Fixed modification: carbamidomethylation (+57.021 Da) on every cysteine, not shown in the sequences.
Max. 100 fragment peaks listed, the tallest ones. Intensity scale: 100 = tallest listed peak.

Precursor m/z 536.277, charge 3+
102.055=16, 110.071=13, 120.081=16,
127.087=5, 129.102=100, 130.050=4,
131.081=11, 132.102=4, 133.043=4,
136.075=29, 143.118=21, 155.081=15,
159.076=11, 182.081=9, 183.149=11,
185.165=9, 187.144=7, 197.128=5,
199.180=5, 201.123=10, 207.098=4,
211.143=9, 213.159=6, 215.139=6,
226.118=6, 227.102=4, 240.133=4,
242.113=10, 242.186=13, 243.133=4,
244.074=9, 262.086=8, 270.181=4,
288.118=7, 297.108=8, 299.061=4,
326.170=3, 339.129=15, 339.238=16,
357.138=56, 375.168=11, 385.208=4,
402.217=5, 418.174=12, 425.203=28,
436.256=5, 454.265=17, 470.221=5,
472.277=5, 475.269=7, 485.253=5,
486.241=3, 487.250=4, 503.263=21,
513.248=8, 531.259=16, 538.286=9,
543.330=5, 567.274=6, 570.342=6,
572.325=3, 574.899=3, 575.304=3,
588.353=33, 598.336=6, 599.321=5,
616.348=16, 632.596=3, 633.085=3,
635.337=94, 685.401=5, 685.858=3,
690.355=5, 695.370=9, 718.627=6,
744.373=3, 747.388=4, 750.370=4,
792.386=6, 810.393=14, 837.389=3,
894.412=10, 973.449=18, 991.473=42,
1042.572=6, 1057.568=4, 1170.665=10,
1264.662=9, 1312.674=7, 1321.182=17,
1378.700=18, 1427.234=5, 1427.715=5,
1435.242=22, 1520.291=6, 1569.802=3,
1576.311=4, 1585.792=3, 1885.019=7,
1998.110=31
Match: IKCTIPGSDPLKDY
Confidence: 99%
PTMs: only the fixed ones; Matched intensity: 42%; Source protein: Phospholipase A2 (Pla2g1b, Q9Z0Y2); Order not shown by the fragments: I1-K2, G7-S8
Annotation: 133.043 is immonium C(cam) | 136.075 is immonium Y | 182.081 is y1 | 242.113 is PGS internal | 242.186 is b2 | 243.133 is b4-18(2+) | 297.108 is y2 | 326.170 is DPL internal | 339.238 is PLK internal | 357.138 is PGSD internal | 375.168 is CTI internal | 402.217 is b3 | 425.203 is y3 | 454.265 is DPLK internal | 475.269 is a4 | 485.253 is b4-18 | 486.241 is b4-17 | 503.263 is b4 | 538.286 is y4 | 567.274 is PGSDPL internal | 588.353 is a5 | 598.336 is b5-18 | 599.321 is b5-17 | 616.348 is b5 | 635.337 is y5 | 750.370 is y6 | 894.412 is y8 | 991.473 is y9

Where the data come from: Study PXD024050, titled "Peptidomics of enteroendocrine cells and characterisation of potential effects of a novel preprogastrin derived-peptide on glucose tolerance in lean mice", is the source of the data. The sample analysed here came from Mus musculus. Peptides analyzed as is, no protease digest. MS instrument: Q Exactive.